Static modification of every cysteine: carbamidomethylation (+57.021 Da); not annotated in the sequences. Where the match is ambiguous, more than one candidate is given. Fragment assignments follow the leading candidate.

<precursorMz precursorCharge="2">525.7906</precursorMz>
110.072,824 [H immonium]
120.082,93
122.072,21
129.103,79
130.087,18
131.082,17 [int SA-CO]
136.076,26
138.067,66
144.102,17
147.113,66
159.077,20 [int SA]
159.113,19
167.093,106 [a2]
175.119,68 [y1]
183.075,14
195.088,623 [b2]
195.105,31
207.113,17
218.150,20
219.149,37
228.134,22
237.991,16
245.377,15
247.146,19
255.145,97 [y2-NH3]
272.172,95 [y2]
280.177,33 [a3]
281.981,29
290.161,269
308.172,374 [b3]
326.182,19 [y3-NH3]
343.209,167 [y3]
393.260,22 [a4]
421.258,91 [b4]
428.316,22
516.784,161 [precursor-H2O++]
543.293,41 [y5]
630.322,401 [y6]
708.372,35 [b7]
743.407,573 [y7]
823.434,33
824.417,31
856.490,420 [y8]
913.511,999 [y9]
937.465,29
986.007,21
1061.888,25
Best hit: HGILSAEAPR
Chance of being right: 99%
Monoisotopic mass: 1049.5618 Da | Explained intensity: 83% | Bonds covered: 8 of 9 | From protein: Phosphoribosyl pyrophosphate synthase-associated protein 1 (PRPSAP1, Q14558) | Taxon: Homo sapiens

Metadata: The sample was taken from Homo sapiens. The peptide ions were fragmented by HCD.